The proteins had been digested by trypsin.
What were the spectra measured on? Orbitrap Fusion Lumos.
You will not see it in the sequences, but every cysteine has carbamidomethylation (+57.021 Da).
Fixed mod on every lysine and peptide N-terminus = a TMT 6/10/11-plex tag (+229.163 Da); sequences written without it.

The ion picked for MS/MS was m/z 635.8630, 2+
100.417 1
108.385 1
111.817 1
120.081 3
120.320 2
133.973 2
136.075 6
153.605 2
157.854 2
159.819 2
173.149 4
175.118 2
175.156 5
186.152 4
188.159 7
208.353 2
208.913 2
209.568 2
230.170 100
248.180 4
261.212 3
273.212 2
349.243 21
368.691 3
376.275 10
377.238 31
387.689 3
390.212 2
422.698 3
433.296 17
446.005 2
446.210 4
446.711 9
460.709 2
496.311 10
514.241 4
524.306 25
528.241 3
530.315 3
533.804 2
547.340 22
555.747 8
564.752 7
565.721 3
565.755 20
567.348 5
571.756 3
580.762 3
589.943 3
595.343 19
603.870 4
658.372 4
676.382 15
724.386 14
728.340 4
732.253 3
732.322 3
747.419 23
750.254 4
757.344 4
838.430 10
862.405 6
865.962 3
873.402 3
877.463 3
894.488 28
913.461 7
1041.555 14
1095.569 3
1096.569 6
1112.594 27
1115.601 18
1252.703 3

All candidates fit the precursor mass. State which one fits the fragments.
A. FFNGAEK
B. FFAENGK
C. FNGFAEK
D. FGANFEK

B - FFAENGK.

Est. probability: 99%
Labelled peaks: 376.28 is y1, 433.30 is y2, 547.34 is y3, 676.38 is y4, 747.42 is y5, 894.49 is y6, 377.24 is b1, 524.31 is b2, 595.34 is b3, 724.39 is b4, 838.43 is b5, 530.32 is y3-NH3, 658.37 is y4-H2O, 877.46 is y6-NH3, 349.24 is a1, 496.31 is a2, 567.35 is a3, 120.08 is Imm-F, 230.17 is cleaved tag